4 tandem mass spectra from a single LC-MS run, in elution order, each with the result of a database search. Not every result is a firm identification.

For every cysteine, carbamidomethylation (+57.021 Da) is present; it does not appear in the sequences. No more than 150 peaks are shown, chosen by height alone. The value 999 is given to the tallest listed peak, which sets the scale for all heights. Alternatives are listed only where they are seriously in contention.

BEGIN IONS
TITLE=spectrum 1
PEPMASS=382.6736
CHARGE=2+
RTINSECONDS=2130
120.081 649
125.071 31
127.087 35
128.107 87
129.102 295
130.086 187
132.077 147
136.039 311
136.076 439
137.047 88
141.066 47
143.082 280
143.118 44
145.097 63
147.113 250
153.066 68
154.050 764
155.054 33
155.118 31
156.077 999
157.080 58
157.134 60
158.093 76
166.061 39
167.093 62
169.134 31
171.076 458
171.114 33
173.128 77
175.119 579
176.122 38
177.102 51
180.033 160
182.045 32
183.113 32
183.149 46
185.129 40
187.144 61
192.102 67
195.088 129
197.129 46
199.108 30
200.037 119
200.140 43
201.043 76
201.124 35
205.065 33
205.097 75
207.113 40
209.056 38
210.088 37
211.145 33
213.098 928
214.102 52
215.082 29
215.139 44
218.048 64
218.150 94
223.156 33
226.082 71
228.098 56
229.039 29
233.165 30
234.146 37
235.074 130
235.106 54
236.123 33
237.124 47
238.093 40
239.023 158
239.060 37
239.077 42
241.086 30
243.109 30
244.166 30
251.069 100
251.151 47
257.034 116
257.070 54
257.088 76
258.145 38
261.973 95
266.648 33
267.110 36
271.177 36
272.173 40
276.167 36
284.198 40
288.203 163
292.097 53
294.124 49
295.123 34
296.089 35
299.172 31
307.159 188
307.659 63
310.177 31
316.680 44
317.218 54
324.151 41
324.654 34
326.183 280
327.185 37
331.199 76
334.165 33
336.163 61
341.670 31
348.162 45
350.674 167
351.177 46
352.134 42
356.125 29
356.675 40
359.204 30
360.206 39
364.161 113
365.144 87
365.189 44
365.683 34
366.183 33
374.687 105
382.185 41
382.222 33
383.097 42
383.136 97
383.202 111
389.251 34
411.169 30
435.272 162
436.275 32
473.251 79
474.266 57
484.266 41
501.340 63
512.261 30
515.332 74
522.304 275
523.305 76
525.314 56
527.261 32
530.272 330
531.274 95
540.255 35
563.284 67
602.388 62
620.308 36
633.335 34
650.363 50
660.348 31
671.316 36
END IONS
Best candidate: SM[+15.9949]GFIGH
Certainty: 0.98
Chemical formula: C33H49N9O10S
Explained intensity: 31%
Cleavages seen: 5 of 6
Specificity: one end was not made by the enzyme
Fragment assignments:
120.081: Imm-F
156.077: y1
157.080: y1 isotope
171.076: b2-CH4SO
195.088: y2-H2O
213.098: y2
214.102: y2 isotope
228.098: b3-CH4SO
235.074: b2
292.097: b3
326.183: y3
327.185: y3 isotope
350.674: precursor-CH4SO++
351.177: precursor-CH4SO++ isotope
352.134: internal M[+15.9949]GF
473.251: y4
530.272: y5
531.274: y5 isotope

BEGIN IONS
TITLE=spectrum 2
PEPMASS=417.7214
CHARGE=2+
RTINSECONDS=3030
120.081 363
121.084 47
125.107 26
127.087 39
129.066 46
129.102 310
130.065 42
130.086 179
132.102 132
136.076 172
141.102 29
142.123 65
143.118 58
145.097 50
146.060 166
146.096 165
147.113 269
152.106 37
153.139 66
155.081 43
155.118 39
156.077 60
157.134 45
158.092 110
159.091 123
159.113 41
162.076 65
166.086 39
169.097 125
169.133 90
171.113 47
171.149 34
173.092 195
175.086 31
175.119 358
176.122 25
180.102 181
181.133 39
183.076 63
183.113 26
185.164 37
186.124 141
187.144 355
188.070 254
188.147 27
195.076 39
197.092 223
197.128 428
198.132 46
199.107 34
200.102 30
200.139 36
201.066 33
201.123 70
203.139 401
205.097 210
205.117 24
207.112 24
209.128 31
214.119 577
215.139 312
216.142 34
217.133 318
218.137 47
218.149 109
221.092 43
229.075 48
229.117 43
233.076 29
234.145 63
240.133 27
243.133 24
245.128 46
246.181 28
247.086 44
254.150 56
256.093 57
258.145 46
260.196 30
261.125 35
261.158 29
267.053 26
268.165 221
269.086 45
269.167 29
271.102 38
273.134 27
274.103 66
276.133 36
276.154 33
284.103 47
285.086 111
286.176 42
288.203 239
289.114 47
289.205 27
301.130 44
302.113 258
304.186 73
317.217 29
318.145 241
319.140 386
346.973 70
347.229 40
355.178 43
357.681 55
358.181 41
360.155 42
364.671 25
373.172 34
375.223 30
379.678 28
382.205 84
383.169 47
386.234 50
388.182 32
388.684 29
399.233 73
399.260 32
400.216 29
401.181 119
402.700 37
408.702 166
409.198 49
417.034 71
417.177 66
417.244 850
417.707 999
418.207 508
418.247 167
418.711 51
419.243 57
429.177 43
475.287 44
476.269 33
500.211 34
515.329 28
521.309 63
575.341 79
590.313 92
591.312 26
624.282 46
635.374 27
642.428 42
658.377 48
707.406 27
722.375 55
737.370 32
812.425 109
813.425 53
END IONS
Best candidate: [+26.0157]-AFDSAVAK
Certainty: 0.35
Fragment assignments:
120.081: Imm-F
121.084: Imm-F isotope
129.102: y1-H2O
130.086: y1-NH3
147.113: y1
200.139: y2-H2O
201.123: y2-NH3
217.133: a2
218.137: a2 isotope
218.149: y2
245.128: b2
317.217: y3
360.155: b3
429.177: b4-H2O
475.287: y5
500.211: b5-H2O
590.313: y6
591.312: y6 isotope

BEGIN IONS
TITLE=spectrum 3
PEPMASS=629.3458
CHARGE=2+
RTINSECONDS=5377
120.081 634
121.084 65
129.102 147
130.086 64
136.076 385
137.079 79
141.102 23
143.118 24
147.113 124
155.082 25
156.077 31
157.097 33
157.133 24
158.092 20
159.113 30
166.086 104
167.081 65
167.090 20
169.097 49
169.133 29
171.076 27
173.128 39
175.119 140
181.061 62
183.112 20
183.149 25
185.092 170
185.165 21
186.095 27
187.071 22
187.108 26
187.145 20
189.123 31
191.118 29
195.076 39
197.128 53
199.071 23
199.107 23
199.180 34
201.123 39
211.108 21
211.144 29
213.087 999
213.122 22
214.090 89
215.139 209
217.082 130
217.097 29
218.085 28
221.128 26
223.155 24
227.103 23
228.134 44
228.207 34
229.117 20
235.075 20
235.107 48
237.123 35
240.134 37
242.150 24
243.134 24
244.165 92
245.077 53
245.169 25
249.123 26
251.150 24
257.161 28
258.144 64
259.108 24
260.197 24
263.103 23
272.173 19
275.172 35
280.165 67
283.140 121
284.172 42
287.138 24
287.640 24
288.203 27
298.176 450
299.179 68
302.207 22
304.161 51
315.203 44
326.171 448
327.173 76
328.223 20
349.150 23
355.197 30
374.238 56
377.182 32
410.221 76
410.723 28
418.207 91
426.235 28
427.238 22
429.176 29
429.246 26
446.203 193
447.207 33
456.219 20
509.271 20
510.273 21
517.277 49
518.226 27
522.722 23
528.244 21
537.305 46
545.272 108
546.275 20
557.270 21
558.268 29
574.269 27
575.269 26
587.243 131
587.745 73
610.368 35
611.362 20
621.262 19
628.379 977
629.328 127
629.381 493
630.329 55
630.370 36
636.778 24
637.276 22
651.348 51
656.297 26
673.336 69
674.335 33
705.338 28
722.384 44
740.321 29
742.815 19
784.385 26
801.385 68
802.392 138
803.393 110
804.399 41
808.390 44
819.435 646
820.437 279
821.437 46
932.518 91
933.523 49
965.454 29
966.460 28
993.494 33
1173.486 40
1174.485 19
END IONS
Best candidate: [+26.0157]-EGIIPANYVQK
Certainty: 0.90
Explained intensity: 46%
Cleavages seen: 9 of 10
Fragment assignments:
129.102: y1-H2O
130.086: y1-NH3
136.076: Imm-Y
137.079: Imm-Y isotope
141.102: internal PA-CO
147.113: y1
169.097: internal PA
183.149: internal IP-CO
185.092: a2
186.095: a2 isotope
195.076: b2-H2O
211.144: internal IP
213.087: b2
214.090: b2 isotope
228.134: internal VQ
257.161: y2-H2O
258.144: y2-NH3
275.172: y2
283.140: internal PAN
298.176: a3
299.179: a3 isotope
326.171: b3
327.173: b3 isotope
349.150: internal ANY
374.238: y3
377.182: internal NYV
410.221: y7++
410.723: y7++ isotope
446.203: internal PANY
447.207: internal PANY isotope
537.305: y4
545.272: internal PANYV
546.275: internal PANYV isotope
651.348: y5
722.384: y6
819.435: y7
820.437: y7 isotope
821.437: y7 2nd isotope
932.518: y8
933.523: y8 isotope

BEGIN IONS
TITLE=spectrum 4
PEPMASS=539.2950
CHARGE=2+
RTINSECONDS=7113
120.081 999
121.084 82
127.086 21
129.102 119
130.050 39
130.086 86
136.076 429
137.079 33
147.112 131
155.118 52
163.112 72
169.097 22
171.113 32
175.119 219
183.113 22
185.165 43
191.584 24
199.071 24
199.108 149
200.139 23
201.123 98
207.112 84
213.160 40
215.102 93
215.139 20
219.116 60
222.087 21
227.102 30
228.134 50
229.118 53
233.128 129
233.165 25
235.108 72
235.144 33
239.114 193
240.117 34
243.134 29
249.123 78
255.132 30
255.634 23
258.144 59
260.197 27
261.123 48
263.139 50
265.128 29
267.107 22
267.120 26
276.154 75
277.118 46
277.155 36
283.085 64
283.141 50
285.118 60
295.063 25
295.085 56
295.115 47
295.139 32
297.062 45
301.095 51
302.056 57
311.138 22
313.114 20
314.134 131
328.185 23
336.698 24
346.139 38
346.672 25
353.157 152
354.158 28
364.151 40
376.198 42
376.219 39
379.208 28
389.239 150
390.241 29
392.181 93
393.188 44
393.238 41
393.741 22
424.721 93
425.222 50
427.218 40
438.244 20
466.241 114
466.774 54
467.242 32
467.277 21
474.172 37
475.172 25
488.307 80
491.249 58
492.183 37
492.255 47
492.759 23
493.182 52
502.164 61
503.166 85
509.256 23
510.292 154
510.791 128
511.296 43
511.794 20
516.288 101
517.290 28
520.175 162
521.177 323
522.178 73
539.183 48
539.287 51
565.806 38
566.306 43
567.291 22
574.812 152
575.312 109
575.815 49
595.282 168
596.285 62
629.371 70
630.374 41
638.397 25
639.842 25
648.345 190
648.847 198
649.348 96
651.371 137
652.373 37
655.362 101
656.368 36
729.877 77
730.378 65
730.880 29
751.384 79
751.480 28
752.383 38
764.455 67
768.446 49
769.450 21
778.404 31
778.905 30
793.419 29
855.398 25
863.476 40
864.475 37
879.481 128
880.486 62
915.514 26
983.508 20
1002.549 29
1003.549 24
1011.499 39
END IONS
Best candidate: [+42.0106]-GVDLYVLEK
Certainty: 0.85
Chemical formula: C50H80N10O16
Explained intensity: 21%
Cleavages seen: 7 of 8
Fragment assignments:
129.102: y1-H2O
130.086: y1-NH3
136.076: Imm-Y
137.079: Imm-Y isotope
147.112: y1
171.113: a2
199.108: b2
258.144: y2-H2O
276.154: y2
314.134: b3
328.185: internal VDL
389.239: y3
390.241: y3 isotope
392.181: internal DLY
393.188: internal DLY isotope
427.218: b4
488.307: y4
491.249: internal VDLY
651.371: y5
652.373: y5 isotope
764.455: y6
879.481: y7
880.486: y7 isotope

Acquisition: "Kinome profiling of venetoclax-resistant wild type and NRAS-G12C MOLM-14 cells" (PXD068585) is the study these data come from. The sample was taken from Homo sapiens. Sample conditions: strain: MOLM-14; material: cells; genotype: NRAS G12C; extract: multiplexed kinase inhibitor bead enrichment. Digested with trypsin. Fragmentation by HCD; spectra measured on Q Exactive HF.